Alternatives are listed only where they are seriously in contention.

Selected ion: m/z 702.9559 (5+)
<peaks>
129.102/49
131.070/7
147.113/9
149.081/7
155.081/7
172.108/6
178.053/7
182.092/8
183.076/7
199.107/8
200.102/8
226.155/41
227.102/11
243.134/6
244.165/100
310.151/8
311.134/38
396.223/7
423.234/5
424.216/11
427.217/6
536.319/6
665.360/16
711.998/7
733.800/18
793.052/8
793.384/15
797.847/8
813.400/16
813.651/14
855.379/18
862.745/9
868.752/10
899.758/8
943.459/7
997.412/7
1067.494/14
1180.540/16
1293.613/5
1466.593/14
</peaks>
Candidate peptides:
  QAQILEPKPEPSLEIKPEQDGMEHVGRDDPK, 60%
  another sequence or form, 40%
Assigned peaks: 147.113 is y1 | 244.165 is y2 | 855.379 is y15++ | 793.052 is y21+++ | 943.459 is y25+++ | 200.102 is b2 | 129.102 is y1-H2O | 226.155 is y2-H2O | 797.847 is y14-H2O++ | 1293.613 is y23-NH3++ | 182.092 is b2-H2O | 183.076 is b2-NH3 | 310.151 is b3-H2O | 311.134 is b3-NH3 | 423.234 is b4-H2O | 424.216 is b4-NH3 | 536.319 is b5-H2O | 665.360 is b6-H2O | 172.108 is a2 | 199.107 is EP-CO internal | 227.102 is EP internal | 243.134 is LE internal | 427.217 is EPSL internal | 793.384 is y21+++ 13C

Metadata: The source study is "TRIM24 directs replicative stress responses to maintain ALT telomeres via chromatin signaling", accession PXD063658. Derived from Homo sapiens. Proteins were digested with trypsin. Acquired on Orbitrap Fusion Lumos with HCD.